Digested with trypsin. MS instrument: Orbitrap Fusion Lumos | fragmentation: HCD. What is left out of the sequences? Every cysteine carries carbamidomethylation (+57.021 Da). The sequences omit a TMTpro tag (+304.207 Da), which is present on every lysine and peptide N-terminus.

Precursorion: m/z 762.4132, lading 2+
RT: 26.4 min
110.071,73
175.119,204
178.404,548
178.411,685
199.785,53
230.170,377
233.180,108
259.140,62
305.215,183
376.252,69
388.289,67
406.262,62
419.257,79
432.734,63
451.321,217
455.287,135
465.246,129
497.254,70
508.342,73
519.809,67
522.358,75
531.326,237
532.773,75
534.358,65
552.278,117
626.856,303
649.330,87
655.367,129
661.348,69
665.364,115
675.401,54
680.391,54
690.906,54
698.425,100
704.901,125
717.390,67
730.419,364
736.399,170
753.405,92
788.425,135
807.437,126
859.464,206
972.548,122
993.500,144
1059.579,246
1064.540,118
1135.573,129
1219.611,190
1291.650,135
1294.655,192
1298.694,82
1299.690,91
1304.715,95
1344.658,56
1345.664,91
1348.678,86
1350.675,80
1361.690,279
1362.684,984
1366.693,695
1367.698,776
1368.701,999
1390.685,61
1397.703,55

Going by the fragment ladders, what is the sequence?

The uncharged mass of the precursor at m/z 762.4132 (2+) is 1522.812 Da.

With water plus a proton (19.018) as the starting point, the y ladder from the C-terminus reads:
y1 175.119: +156.101 = R
y(n) 531.326: +356.207 = an unread stretch
y(n) 717.390: +186.064 = perhaps W, or A + D, or E + G (order unknown)
y(n) 788.425: +71.035 = A
y(n) 859.464: +71.039 = A
y(n) 972.548: +113.084 = L/I
y(n) 1059.579: +87.031 = S
Taking the last y ion from MH+ leaves 464.24 = C(+57.02) with the terminal +304.21

The b-ion series, read from the N-terminus, with a start of 1.007 (one proton):
b1 465.246: +464.239 = C(+57.02) with the terminal +304.21
b2 552.278: +87.032 = S
b3 665.364: +113.086 = L/I
b4 736.399: +71.035 = A
b5 807.437: +71.038 = A
b(n) 993.500: +186.063 = perhaps W, or A + D, or E + G (order unknown)
b(n) 1064.540: +71.040 = A
b(n) 1135.573: +71.033 = A
What remains between the final b ion and the whole peptide (MH+, less water)? 370.24 = an unread stretch

Across the two ladders, b 1135.573 to the complement of y 175.119: 214.13 = perhaps L/I + T (order unknown)

Result: CSLAA{186.063}AA{214.13}R, incomplete where a mass is shown. I and L are not distinguished.

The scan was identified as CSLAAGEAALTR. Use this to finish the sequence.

Gap 186.063 -> GE (186.064)
Gap 214.13 -> LT (214.132)
Its calculated mass is 1522.810 Da, and the precursor gives 1522.812.

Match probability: 0.99
Explained peaks: 175.12 = y1 | 259.14 = y2-NH3 | 305.22 = intact tag | 465.25 = b1 | 531.33 = y5 | 552.28 = b2 | 665.36 = b3 | 717.39 = y7 | 736.40 = b4 | 753.41 = prec-H2O²⁺ | 788.43 = y8 | 807.44 = b5 | 859.46 = y9 | 972.55 = y10 | 993.50 = b7 | 1059.58 = y11 | 1064.54 = b8 | 1135.57 = b9